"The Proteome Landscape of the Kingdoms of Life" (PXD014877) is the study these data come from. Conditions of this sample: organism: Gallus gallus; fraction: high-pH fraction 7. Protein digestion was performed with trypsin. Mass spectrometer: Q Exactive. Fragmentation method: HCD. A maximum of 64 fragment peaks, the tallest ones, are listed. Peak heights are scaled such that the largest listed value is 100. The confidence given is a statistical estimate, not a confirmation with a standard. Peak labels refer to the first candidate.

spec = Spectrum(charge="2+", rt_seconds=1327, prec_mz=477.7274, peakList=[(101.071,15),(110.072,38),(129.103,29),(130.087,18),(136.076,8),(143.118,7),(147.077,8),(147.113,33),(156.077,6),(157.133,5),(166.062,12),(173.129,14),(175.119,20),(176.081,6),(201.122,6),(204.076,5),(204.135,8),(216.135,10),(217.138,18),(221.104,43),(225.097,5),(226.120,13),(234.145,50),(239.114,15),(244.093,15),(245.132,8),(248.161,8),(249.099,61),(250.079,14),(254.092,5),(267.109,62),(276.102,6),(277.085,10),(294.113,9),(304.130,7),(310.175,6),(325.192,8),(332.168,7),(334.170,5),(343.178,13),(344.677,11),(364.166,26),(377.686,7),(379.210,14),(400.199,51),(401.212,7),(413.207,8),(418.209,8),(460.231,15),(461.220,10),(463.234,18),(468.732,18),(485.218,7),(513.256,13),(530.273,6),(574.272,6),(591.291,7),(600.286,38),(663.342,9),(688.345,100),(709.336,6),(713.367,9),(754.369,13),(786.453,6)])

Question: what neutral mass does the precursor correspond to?
The value is 953.440 Da, the product of (m/z − 1.00728) and 2.

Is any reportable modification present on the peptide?
Yes, this peptide carries carbamidomethylation on C6.

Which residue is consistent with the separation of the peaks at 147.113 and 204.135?
The spacing comes out at 57.022. That corresponds to glycine (G), residue mass 57.021.

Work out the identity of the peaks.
{"immonium Q": 101.071, "immonium H": 110.072, "y1-H2O": 129.103, "y1-NH3": 130.087, "y1": 147.113, "y2": 204.135, "a2": 239.114, "b2-H2O": 249.099, "b2": 267.109, "y6^2": 344.677, "b3": 364.166, "y7^2": 413.207, "y4": 463.234, "int. PQVC(+57.02)": 485.218, "b5": 591.291, "y6": 688.345}

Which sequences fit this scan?
EHPQVC(+57.02)GK
How sure: 0.99

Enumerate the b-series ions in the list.
b2, b3 and b5.

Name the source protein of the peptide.
TRAF-type zinc finger domain-containing protein 1 (TRAFD1, A0A1D5NZ72, Gallus gallus), residues 129 to 136; it is shared, with other genes numbering 1.